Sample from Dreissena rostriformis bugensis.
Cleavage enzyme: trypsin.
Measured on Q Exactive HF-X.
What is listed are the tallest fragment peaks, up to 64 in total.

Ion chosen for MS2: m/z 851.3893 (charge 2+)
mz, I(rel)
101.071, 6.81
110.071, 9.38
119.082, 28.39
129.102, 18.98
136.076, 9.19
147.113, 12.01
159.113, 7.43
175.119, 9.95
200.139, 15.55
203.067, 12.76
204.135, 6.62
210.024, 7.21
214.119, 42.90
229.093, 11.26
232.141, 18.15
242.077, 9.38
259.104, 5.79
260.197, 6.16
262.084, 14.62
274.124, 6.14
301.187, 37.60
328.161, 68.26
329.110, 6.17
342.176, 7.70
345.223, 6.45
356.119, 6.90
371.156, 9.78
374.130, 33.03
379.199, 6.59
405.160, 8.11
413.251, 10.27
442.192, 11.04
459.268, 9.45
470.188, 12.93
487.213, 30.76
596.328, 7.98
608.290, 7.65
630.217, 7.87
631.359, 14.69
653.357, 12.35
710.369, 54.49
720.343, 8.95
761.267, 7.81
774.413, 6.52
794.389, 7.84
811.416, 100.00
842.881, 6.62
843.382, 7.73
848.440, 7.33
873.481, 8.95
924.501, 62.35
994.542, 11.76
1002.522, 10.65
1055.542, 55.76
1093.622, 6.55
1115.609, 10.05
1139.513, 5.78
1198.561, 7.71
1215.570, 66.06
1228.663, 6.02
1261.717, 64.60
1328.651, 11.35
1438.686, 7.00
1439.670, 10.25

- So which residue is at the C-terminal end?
  Arginine, R.

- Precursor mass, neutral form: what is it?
  Using (m/z − 1.00728) × 2, the mass is 1700.764 Da.

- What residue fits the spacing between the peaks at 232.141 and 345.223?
  Subtraction gives 113.082, which matches the residue mass of leucine or isoleucine (L/I) (113.084).

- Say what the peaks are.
  y1 +R	175.12
y2 +G	232.14
y3 +L	345.22
y4 +N	459.27
y5 +H	596.33
y7 +GG	710.37
y8 +T	811.42
y9 +I	924.50
y10 +M	1055.54
y11 +C(+57.02)	1215.57
y11(2+)	608.29
y12 +L	1328.65
b2 +DS	203.07
b4 +GN	374.13
b5 +L	487.21
y8-NH3	794.39
b3-H2O	242.08
b4-H2O	356.12
b5-NH3	470.19
b6-NH3	630.22
b7-NH3	761.27
parent-NH3(2+)	842.88
SGN internal	259.10
LC(+57.02) internal	274.12
LC(+57.02)M internal	405.16
immonium H	110.07
parent-NH3(2+) iso1	843.38

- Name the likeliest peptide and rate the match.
  1. DSGNLC(+57.02)MITGGHNLGR [almost certain]